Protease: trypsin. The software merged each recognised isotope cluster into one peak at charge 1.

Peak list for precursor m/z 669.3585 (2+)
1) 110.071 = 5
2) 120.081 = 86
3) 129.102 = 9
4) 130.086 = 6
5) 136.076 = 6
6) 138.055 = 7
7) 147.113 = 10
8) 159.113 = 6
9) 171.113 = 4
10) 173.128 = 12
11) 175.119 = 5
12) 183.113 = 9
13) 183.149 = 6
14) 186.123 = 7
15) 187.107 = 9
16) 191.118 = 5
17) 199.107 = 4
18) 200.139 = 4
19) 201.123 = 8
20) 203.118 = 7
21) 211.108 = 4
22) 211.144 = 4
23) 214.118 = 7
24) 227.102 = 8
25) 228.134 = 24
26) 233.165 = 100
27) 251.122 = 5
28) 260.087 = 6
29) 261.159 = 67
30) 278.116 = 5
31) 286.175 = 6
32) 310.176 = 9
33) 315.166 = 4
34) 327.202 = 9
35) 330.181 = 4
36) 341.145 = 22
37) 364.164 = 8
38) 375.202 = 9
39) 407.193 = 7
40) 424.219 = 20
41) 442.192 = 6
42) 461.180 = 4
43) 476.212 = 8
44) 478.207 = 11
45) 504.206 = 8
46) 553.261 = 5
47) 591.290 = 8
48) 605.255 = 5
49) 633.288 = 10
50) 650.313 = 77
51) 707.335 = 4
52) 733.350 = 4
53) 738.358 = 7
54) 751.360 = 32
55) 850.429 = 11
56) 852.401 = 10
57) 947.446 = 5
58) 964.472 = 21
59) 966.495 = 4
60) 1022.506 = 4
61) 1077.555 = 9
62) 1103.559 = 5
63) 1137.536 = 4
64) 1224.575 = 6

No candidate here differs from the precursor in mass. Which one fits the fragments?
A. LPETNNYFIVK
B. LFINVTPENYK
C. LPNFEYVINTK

Final answer: B, LFINVTPENYK.

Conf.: 99%
Fragment assignments:
| m/z | ion |
|---|---|
| 147.113 | y1 |
| 310.176 | y2 |
| 424.219 | y3 |
| 553.261 | y4 |
| 650.313 | y5 |
| 751.360 | y6 |
| 850.429 | y7 |
| 964.472 | y8 |
| 1077.555 | y9 |
| 261.159 | b2 |
| 129.102 | y1-18 |
| 130.086 | y1-17 |
| 407.193 | y3-17 |
| 633.288 | y5-17 |
| 733.350 | y6-18 |
| 947.446 | y8-17 |
| 233.165 | a2 |
| 171.113 | TP-28 internal |
| 173.128 | VT-28 internal |
| 183.113 | VT-18 internal |
| 186.123 | NV-28 internal |
| 199.107 | TP internal |
| 200.139 | IN-28 internal |
| 201.123 | VT internal |
| 214.118 | NV internal |
| 227.102 | PE internal |
| 228.134 | IN internal |
| 315.166 | NVT internal |
| 327.202 | INV internal |
| 341.145 | PEN internal |
| 375.202 | FIN internal |
| 442.192 | TPEN internal |
| 504.206 | PENY internal |
| 120.081 | immonium F |
| 136.076 | immonium Y |